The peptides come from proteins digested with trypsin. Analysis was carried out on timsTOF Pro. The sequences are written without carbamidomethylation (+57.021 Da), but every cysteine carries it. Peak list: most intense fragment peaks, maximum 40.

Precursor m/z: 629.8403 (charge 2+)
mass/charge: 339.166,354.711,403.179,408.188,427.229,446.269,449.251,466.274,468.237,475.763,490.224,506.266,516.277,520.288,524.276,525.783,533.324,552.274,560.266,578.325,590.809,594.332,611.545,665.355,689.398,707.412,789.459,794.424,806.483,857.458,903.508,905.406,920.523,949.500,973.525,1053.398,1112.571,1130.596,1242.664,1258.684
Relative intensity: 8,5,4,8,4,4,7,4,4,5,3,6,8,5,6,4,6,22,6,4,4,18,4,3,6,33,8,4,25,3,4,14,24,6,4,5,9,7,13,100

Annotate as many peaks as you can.
b3 = 339.166 | y3-NH3 = 449.251 | y3 = 466.274 | y8-NH3^2 = 516.277 | a5 = 524.276 | b5 = 552.274 | y4 = 594.332 | b6 = 665.355 | y5 = 707.412 | y6-NH3 = 789.459 | y6 = 806.483 | y7-NH3 = 903.508 | y7 = 920.523 | b9 = 1112.571 | prec = 1258.684

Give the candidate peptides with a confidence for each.
[-17.0265]-QVQNVLQRYK, probability 0.99